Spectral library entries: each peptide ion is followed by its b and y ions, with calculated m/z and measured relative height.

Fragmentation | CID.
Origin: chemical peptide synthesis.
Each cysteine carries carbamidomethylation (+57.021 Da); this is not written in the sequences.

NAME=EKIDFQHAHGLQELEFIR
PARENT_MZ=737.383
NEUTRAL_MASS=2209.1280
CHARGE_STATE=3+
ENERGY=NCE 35
         m/z    abundance   Annotation
     218.139            1       y(3)^2
     258.145           43         b(2)
     288.203           18         y(2)
     317.166            6       b(5)^2
     339.203            8       y(5)^2
     371.229           54         b(3)
     381.195           16       b(6)^2
     435.271           99         y(3)
     449.725            6       b(7)^2
     467.753           12       y(7)^2
     485.243           32       b(8)^2
     486.256           42         b(4)
     524.295           10       y(8)^2
     552.806           33       y(9)^2
     553.773           83       b(9)^2
     564.314          170         y(4)
     582.283           29      b(10)^2
     621.336          184      y(10)^2
     633.324           22         b(5)
     638.825          129      b(11)^2
     656.854          109      y(11)^2
     677.398          170         y(5)
     702.855           64      b(12)^2
     725.383         1000      y(12)^2
     761.383           14         b(6)
     767.376           61      b(13)^2
     789.413           72      y(13)^2
     806.441          154         y(6)
     823.918           21      b(14)^2
     862.947          567      y(14)^2
     888.439           70      b(15)^2
     898.442           39         b(7)
     920.460          654      y(15)^2
     934.499          198         y(7)
     961.973           27      b(16)^2
     969.479           43         b(8)
     977.003          909      y(16)^2
    1018.515           55      b(17)^2
    1047.583           61         y(8)
    1104.605          252         y(9)
    1106.538           86         b(9)
    1163.559           17        b(10)
    1241.664           43        y(10)
    1276.643            5        b(11)
    1312.701           23        y(11)
    1404.702            3        b(12)
    1449.760            2        y(12)

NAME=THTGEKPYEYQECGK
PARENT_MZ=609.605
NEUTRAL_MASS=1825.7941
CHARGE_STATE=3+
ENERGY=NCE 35
         m/z    abundance   Annotation
     204.134            7         y(2)
     239.114          153         b(2)
     247.107            1       y(4)^2
     327.664            1       b(6)^2
     340.162           26         b(3)
     364.165           24         y(3)
     376.190            4       b(7)^2
     392.668           10       y(6)^2
     397.183            2         b(4)
     457.722           11       b(8)^2
     493.208           34         y(4)
     522.243           11       b(9)^2
     526.226           42         b(5)
     538.721            4       y(8)^2
     587.248          107       y(9)^2
     603.775          819      b(10)^2
     621.266           20         y(5)
     651.295           48      y(10)^2
     654.321           15         b(6)
     667.804            6      b(11)^2
     715.816            5      y(11)^2
     732.326           11      b(12)^2
     744.327          388      y(12)^2
     751.373            1         b(7)
     784.329           57         y(6)
     794.851         1000      y(13)^2
     812.341            8      b(13)^2
     840.852           31      b(14)^2
     913.372           33         y(7)
     914.437           11         b(8)
    1043.479            6         b(9)
    1076.435           16         y(8)
    1173.488           69         y(9)
    1206.543            1        b(10)
    1301.583            1        y(10)
    1463.644            1        b(12)

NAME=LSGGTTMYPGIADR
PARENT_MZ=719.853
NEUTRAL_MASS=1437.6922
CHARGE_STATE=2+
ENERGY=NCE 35
         m/z    abundance   Annotation
     258.145            1         b(3)
     290.146           46         y(2)
     315.166            3         b(4)
     361.183          195         y(3)
     396.206            3       y(7)^2
     416.214            3         b(5)
     474.267           24         y(4)
     512.250            4       y(9)^2
     517.262           11         b(6)
     531.289           72         y(5)
     591.285           32      y(11)^2
     628.341         1000         y(6)
     648.302           62         b(7)
     663.311          120      y(13)^2
     791.405          463         y(7)
     811.365          130         b(8)
     908.418           13         b(9)
     922.445            1         y(8)
     965.440           28        b(10)
    1023.493            2         y(9)
    1078.524          103        b(11)
    1149.561           36        b(12)
    1181.562            1        y(11)
    1238.583            1        y(12)
    1264.588           32        b(13)
    1325.615            3        y(13)

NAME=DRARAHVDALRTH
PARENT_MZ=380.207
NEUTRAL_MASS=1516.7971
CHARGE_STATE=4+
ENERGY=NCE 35
         m/z    abundance   Annotation
     129.066            1       y(2)^2
     156.077           76         y(1)
     167.096            1       b(4)^3
     176.108            1       y(4)^3
     199.787            1       y(5)^3
     207.116            1       y(3)^2
     236.461            5       b(6)^3
     238.129            1       y(6)^3
     250.140           29       b(4)^2
     257.124           22         y(2)
     263.658           38       y(4)^2
     269.484           16       b(7)^3
     272.135           22         b(2)
     285.659           10       b(5)^2
     299.177          629       y(5)^2
     307.827          260       b(8)^3
     316.839           23       y(8)^3
     331.506           73       b(9)^3
     340.518          107       y(9)^3
     354.188          251       b(6)^2
     356.690           50       y(6)^2
     369.200          290      b(10)^3
     403.723          114       b(7)^2
     406.225           62       y(7)^2
     413.226          130         y(3)
     416.230           33      y(11)^3
     421.234          163      b(11)^3
     454.916          175      b(12)^3
     461.236         1000       b(8)^2
     468.264            1      y(12)^3
     474.754           18       y(8)^2
     496.755          140       b(9)^2
     499.274            1         b(4)
     510.273           22       y(9)^2
     526.310           61         y(4)
     553.297           26      b(10)^2
     570.311            2         b(5)
     588.323            2      y(10)^2
     597.347           63         y(5)
     631.347            3      b(11)^2
     707.370            2         b(6)
     712.374           28         y(6)
     811.442            5         y(7)

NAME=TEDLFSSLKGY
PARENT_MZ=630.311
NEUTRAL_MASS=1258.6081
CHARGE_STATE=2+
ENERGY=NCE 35
         m/z    abundance   Annotation
     182.081          117         y(1)
     231.098          234         b(2)
     239.103          236         y(2)
     284.160           25       y(5)^2
     346.124          461         b(3)
     367.198          309         y(3)
     401.211           16       y(7)^2
     459.209          323         b(4)
     480.282          181         y(4)
     511.264           59       b(9)^2
     515.266           16       y(9)^2
     539.774          847      b(10)^2
     567.314          390         y(5)
     579.787           55      y(10)^2
     606.277          420         b(5)
     654.346         1000         y(6)
     693.309           90         b(6)
     780.341           69         b(7)
     801.414          808         y(7)
     893.425          292         b(8)
     914.498          155         y(8)
    1021.520          297         b(9)
    1029.525          569         y(9)
    1078.542          464        b(10)
    1158.568           10        y(10)

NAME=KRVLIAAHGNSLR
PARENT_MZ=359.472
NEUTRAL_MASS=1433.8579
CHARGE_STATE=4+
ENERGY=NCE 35
         m/z    abundance   Annotation
     143.105           10       b(2)^2
     175.119           88         y(1)
     188.121            8       y(3)^2
     227.831           19       b(6)^3
     245.143           17       y(4)^2
     249.182           16       b(4)^2
     252.137           43       y(7)^3
     273.653          101       y(5)^2
     275.816           45       y(8)^3
     285.203           14         b(2)
     288.203          209         y(2)
     297.196          179       b(8)^3
     305.724           36       b(5)^2
     313.510          112       y(9)^3
     316.203           39       b(9)^3
     341.242           72       b(6)^2
     342.183          281       y(6)^2
     351.205          510      y(10)^3
     375.235          136         y(3)
     376.761           18       b(7)^2
     377.701          190       y(7)^2
     383.228           17      b(11)^3
     384.228           19      y(11)^3
     384.272           19         b(3)
     413.220         1000       y(8)^2
     436.262          122      y(12)^3
     445.290          141       b(8)^2
     469.762          722       y(9)^2
     489.278          105         y(4)
     497.356           14         b(4)
     526.304           30      y(10)^2
     546.299          192         y(5)
     574.338           30      b(11)^2
     575.838           19      y(11)^2
     610.440            1         b(5)
     681.477            1         b(6)
     683.358           14         y(6)
     754.395            6         y(7)
     825.433            2         y(8)

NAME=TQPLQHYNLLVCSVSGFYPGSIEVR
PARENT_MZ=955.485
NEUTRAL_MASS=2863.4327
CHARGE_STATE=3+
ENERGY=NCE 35
         m/z    abundance   Annotation
     274.187           15         y(2)
     302.177            7       y(5)^2
     327.166           11         b(3)
     403.230           51         y(3)
     440.250            9         b(4)
     516.314           47         y(4)
     534.280           19       y(9)^2
     548.283            8       b(9)^2
     603.346           18         y(5)
     604.825           38      b(10)^2
     606.306           34      y(11)^2
     654.359           21      b(11)^2
     660.367           29         y(6)
     699.357           31      y(13)^2
     705.368           28         b(6)
     757.420         1000         y(7)
     779.372           24      y(14)^2
     827.424          227      b(14)^2
     828.906           57      y(15)^2
     868.431            4         b(7)
     870.941          315      b(15)^2
     885.448           22      y(16)^2
     899.451          102      b(16)^2
     920.484          658         y(8)
     972.985          119      b(17)^2
     982.474           10         b(8)
    1054.517          934      b(18)^2
    1067.552          235         y(9)
    1095.558           29         b(9)
    1103.043           55      b(19)^2
    1124.573          451        y(10)
    1131.554           56      b(20)^2
    1149.073           21      y(20)^2
    1175.070           61      b(21)^2
    1208.642           75        b(10)
    1211.605          556        y(11)
    1213.102          365      y(21)^2
    1231.612           57      b(22)^2
    1296.134           26      b(23)^2
    1307.711           89        b(11)
    1310.674           41        y(12)
    1397.706           25        y(13)
    1467.741           21        b(12)
    1554.773            8        b(13)
    1557.737           21        y(14)